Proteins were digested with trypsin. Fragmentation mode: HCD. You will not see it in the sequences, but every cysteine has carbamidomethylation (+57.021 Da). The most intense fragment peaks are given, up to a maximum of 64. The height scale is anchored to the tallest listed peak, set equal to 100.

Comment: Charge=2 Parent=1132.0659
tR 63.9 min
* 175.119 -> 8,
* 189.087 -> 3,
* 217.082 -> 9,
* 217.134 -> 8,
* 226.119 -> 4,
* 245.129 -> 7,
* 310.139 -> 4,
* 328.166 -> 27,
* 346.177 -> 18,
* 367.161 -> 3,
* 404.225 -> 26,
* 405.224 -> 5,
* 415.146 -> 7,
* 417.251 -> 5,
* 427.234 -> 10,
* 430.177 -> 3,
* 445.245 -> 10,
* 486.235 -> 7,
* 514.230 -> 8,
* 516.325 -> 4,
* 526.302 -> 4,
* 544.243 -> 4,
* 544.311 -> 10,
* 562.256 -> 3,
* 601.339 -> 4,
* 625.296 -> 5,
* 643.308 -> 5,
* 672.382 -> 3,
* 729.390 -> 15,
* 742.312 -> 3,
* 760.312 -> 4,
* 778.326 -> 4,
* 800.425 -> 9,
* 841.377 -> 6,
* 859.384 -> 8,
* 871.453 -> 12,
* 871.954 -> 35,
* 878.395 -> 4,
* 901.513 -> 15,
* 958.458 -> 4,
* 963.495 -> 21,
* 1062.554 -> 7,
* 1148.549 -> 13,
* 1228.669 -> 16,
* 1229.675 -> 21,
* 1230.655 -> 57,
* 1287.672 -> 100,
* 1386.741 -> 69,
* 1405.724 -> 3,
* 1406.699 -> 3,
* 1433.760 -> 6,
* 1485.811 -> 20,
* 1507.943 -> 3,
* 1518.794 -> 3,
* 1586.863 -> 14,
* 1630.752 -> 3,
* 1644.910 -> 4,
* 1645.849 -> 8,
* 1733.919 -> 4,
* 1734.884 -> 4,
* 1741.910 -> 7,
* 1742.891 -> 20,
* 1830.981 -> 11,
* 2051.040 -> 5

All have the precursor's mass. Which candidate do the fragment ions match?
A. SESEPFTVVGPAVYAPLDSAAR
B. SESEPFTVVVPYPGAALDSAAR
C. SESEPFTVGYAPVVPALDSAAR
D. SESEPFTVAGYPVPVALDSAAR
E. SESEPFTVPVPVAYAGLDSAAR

Pick A, SESEPFTVVGPAVYAPLDSAAR. Matched ions (b and y): 15 for A, 10 for B, 10 for C, 9 for D and 9 for E.

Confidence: 99%
Peaks accounted for: {"y1": 175.119, "a2": 189.087, "b2": 217.082, "PF-CO internal": 217.134, "GPA internal": 226.119, "PF internal": 245.129, "PFT-H2O internal": 328.166, "PFT internal": 346.177, "y4": 404.225, "b4-H2O": 415.146, "PFTV internal": 445.245, "PFTVV internal": 544.311, "PFTVVG internal": 601.339, "y7": 729.390, "b7-H2O": 760.312, "b7": 778.326, "y8": 800.425, "b8-H2O": 859.384, "b9-H2O": 958.458, "y9": 963.495, "y10": 1062.554, "y12": 1230.655, "y13": 1287.672, "y14": 1386.741, "y15": 1485.811, "y16": 1586.863, "y17": 1733.919, "y18": 1830.981}